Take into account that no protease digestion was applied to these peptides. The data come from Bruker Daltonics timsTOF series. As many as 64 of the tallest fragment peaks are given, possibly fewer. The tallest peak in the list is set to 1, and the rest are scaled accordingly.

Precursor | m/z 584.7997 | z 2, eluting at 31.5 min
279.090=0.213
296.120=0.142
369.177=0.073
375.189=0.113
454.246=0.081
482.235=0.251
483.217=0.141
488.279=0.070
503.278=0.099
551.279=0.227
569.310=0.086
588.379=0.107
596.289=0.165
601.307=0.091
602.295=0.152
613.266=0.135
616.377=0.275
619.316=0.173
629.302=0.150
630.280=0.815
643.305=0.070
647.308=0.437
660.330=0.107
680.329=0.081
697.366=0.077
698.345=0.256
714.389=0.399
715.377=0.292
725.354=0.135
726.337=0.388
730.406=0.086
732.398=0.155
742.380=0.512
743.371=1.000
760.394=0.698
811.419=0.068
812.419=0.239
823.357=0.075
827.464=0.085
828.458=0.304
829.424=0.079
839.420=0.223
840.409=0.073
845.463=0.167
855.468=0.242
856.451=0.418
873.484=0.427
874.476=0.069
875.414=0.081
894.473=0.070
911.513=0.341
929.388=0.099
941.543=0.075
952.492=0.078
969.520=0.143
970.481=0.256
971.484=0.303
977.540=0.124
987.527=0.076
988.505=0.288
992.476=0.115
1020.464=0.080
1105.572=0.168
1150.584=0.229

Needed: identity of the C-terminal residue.
Tyrosine, Y.

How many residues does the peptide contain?
A total of 9 residues.

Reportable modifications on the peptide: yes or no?
No modifications to list.

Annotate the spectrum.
{"296.120": "y2", "911.513": "y7", "647.308": "b5", "760.394": "b6", "873.484": "b7", "987.527": "b8", "279.090": "y2-NH3", "894.473": "y7-NH3", "369.177": "b3-NH3", "482.235": "b4-H2O", "483.217": "b4-NH3", "629.302": "b5-H2O", "630.280": "b5-NH3", "742.380": "b6-H2O", "743.371": "b6-NH3", "855.468": "b7-H2O", "856.451": "b7-NH3", "969.520": "b8-H2O", "970.481": "b8-NH3", "619.316": "a5", "732.398": "a6", "488.279": "NFLI internal", "874.476": "b7 isotope", "971.484": "b8-NH3 isotope"}

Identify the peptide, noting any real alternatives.
QEKNFLINY 0.99

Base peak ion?
Identity of m/z 743.371: b6-NH3 - the first 6 residues (QEKNFL), charge 1+ after loss of ammonia.